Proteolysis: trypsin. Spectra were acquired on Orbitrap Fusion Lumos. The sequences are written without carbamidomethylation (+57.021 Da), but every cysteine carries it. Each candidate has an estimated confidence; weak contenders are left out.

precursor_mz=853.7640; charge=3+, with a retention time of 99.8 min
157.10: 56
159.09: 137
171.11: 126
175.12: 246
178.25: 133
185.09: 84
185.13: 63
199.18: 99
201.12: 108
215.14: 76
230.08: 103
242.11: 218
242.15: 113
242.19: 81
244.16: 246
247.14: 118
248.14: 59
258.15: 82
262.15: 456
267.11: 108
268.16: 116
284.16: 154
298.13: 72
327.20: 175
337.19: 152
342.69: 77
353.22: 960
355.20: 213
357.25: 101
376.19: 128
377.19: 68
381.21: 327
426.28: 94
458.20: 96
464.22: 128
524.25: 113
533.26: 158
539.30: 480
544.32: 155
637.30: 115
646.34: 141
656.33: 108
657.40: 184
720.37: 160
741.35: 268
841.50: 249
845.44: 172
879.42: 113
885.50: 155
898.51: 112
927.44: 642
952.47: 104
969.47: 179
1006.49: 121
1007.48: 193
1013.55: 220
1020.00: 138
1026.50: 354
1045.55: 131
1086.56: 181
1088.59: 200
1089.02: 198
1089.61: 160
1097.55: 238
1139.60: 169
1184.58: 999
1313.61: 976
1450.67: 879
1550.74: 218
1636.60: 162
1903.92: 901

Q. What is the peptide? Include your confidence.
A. (pyro)-QVGIQFPGSLVHESAVWSDVHQR, 99%

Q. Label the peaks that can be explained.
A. {"VG internal": 157.10, "imm(W)": 159.09, "GI internal": 171.11, "y1": 175.12, "SL internal": 201.12, "PGS internal": 242.11, "GSL internal": 258.15, "a4": 353.22, "b4": 381.21, "y7(2+)": 464.22, "y4": 539.30, "y5-NH3": 637.30, "b6": 656.33, "y6": 741.35, "b9-H2O": 879.42, "y7": 927.44, "y17(2+)": 952.47, "y8": 1026.50, "y9": 1097.55, "y10": 1184.58, "y11": 1313.61, "y12": 1450.67, "y17": 1903.92}

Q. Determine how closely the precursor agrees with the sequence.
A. The theoretical value, m/z 853.7628, yields a relative error of +1.4 ppm.

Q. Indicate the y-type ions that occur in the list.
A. y1, y4, y6, y7, y8, y9, y10, y11, y12 and y17.

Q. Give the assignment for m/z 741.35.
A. The ion at m/z 741.35 is y6, corresponding to the last 6 residues (SDVHQR), charge 1+.

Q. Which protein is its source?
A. Apyrase (g.33071, A0A1B6FMI0, Cuerna arida), residues 64 to 86; it is shared, with other genes numbering 2.